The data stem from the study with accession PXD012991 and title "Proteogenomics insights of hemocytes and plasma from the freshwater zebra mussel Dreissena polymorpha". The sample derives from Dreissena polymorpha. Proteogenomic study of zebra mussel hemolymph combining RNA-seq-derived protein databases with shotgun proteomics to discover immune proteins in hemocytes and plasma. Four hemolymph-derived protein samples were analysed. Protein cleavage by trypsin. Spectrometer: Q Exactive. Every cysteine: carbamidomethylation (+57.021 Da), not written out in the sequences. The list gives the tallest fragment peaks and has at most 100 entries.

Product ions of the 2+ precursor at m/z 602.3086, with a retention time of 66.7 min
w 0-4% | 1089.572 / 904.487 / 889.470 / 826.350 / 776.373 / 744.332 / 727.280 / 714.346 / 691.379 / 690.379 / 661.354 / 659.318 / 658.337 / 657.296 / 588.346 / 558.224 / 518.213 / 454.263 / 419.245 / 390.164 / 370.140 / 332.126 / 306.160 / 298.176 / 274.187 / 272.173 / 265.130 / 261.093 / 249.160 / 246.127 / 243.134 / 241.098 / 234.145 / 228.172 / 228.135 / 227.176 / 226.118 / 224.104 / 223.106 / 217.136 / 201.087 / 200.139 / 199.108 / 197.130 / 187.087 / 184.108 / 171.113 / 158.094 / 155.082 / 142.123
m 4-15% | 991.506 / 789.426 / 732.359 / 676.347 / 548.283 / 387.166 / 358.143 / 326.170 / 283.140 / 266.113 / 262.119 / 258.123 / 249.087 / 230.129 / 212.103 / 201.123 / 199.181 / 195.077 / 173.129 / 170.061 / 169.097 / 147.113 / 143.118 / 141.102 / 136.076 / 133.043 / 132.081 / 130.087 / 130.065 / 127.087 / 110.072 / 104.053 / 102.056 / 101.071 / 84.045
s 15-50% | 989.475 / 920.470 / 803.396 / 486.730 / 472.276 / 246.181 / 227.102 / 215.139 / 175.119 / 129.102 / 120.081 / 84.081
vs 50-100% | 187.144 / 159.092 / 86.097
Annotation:
- 187.14: a2
- 159.09: immonium W
- 86.10: immonium L/I
- 472.28: y4
- 803.40: y7
- 246.18: y2
- 129.10: y1-18
- 989.48: y8
- 227.10: internal-PE
- 486.73: y8-17^2
- 215.14: b2
- 84.08: immonium K-17
- 732.36: y6
- 326.17: internal-PEV
- 147.11: y1
- 387.17: internal-WAE
- 230.13: internal-WA-28
- 258.12: internal-WA
- 84.05: immonium E-18
- 130.09: y1-17
- 102.06: immonium E
- 358.14: internal-EMP
- 104.05: immonium M
- 714.35: y6-18
- 201.09: internal-AE
- 199.11: internal-PE-28
- 228.17: y2-18
- 197.13: b2-18
- 332.13: internal-AEM
- 454.26: y4-18
Putative IDs:
1. TLWAEMPEVK | 99%
PTMs: none
Formula: C55H86N12O16S
Theoretical neutral mass: 1202.6005 Da
Precursor error: +1.7 ppm
Share of listed intensity explained: 63%
Bond coverage: 6 of 9
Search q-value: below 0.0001
Neutral mass: 1202.603 Da
Order taken from the database: T1-L2, E5-M6, P7-E8
Probable second peptide in the scan: NPAMLQELMR, 2+, precursor 601.80. Ions: y1 175.12, b2 212.10, b3 283.14, y2 306.16, y3 419.25, y4 548.28, y5 676.35, y6 789.43, y7 920.47, y8 991.51